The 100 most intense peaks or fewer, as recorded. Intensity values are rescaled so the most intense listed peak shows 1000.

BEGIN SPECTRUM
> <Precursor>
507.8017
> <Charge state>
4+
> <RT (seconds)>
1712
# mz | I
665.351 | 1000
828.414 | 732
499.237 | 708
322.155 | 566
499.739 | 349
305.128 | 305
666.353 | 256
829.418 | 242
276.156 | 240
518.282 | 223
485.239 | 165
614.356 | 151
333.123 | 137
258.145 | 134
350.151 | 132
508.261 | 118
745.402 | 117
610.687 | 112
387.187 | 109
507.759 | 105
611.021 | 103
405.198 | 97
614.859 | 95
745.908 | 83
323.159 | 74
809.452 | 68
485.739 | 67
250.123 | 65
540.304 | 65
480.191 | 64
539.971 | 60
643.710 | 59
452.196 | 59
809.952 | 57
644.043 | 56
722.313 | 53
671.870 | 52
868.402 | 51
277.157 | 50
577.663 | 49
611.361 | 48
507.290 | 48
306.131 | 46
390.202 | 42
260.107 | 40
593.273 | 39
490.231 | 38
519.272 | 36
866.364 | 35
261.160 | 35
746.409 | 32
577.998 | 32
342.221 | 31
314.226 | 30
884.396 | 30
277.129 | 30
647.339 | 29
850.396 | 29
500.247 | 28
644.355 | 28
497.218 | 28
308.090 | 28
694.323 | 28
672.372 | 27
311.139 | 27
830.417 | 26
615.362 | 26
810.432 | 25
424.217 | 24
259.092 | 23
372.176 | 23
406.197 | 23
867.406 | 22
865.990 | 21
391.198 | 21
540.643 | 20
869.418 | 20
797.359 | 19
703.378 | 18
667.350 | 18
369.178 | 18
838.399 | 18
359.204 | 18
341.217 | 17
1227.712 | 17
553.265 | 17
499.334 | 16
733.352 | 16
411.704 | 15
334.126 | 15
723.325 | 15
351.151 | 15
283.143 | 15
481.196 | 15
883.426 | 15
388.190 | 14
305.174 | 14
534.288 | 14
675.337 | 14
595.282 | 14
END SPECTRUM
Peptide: VVVLKFDPTQERVSLGLK
Reliability: good, 90%
Formula: C93H158N24O26
Mass error: -0.1 ppm
Share of listed intensity explained: 16%
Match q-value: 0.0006
Source protein: Small ribosomal subunit protein bS1 (rpsA, Q1D5U8)
Location: 259-276
Organism: Myxococcus xanthus
Precursor neutral mass: 2027.178 Da
Order taken from the database: P8-K18
Matched peaks: 539.971 = y14+++ | 540.304 = y14+++ isotope | 540.643 = y14+++ 2nd isotope | 577.663 = y15+++ | 577.998 = y15+++ isotope | 610.687 = y16+++ | 611.021 = y16+++ isotope | 611.361 = y16+++ 2nd isotope | 614.356 = y11++ | 614.859 = y11++ isotope | 615.362 = y11++ 2nd isotope | 643.710 = y17+++ | 644.043 = y17+++ isotope | 671.870 = y12++ | 672.372 = y12++ isotope | 745.402 = y13++ | 745.908 = y13++ isotope | 746.409 = y13++ 2nd isotope | 809.452 = y14++ | 809.952 = y14++ isotope | 865.990 = y15++ | 1227.712 = y11+
Another precursor seems to contribute: WYFLEEK (2+, m/z 507.75): 276.156 = y2+ | 350.151 = b2+ | 405.198 = y3+ | 497.218 = b3+ | 518.282 = y4+ | 665.351 = y5+ | 828.414 = y6+

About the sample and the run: Sample species: Myxococcus xanthus DK 1622. Sample conditions: strain: DK1622 background; material: cells. Proteolytic enzyme: trypsin. Data were collected with HCD fragmentation on Orbitrap Exploris 480.